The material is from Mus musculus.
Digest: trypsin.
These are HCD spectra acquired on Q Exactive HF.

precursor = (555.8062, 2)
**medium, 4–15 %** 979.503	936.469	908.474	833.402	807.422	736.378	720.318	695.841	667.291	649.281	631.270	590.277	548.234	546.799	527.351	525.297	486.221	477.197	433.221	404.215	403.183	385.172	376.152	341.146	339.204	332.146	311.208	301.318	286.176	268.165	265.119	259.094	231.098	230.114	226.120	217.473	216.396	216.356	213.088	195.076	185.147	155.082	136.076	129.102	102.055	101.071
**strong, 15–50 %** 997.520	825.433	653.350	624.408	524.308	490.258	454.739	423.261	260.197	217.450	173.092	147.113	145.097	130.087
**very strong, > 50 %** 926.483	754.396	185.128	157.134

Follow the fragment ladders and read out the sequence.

Since the precursor at m/z 555.8062 has charge 2+, its neutral mass is 1109.598 Da.

In the y series, reading runs from the C-terminus and begins at water plus a proton (19.018):
y1 147.113: +128.095 = K
y2 260.197: +113.084 = L/I
y3 423.261: +163.064 = Y
y4 524.308: +101.047 = T
y5 653.350: +129.042 = E
y6 754.396: +101.046 = T
y7 825.433: +71.037 = A
y8 926.483: +101.050 = T
y9 997.520: +71.037 = A
Last y ion to MH+: 113.09 = L/I

b ions: N-terminus first, starting mass one proton (1.007):
b2 185.128: +184.121 = possibly A + L/I (order not shown)
b3 286.176: +101.048 = T

Peptide matched to the spectrum: LATATETYIK, computed mass 1109.597 Da. These steps cannot tell L from I.

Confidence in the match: confident
Assignments: y_1 147.113, y_2 260.197, y_3 423.261, y_4 524.308, y_5 653.350, y_6 754.396, y_7 825.433, y_8 926.483, y_9 997.520, b_2 185.128, b_3 286.176, y_1-H2O 129.102, y_1-NH3 130.087, y_7-H2O 807.422, y_7-H2O²⁺ 404.215, y_8-H2O 908.474, y_8-H2O²⁺ 454.739, y_9-H2O 979.503, y_9-H2O²⁺ 490.258, b_3-H2O 268.165, b_4-H2O 339.204, b_8-H2O 833.402, a_2 157.134, precursor-H2O²⁺ 546.799, internal AT-CO 145.097, internal AT-H2O 155.082, internal AT 173.092, internal TE-H2O 213.088, internal TE 231.098, internal TY 265.119, internal TET 332.146, internal TATE 403.183, Imm-E 102.055, Imm-Y 136.076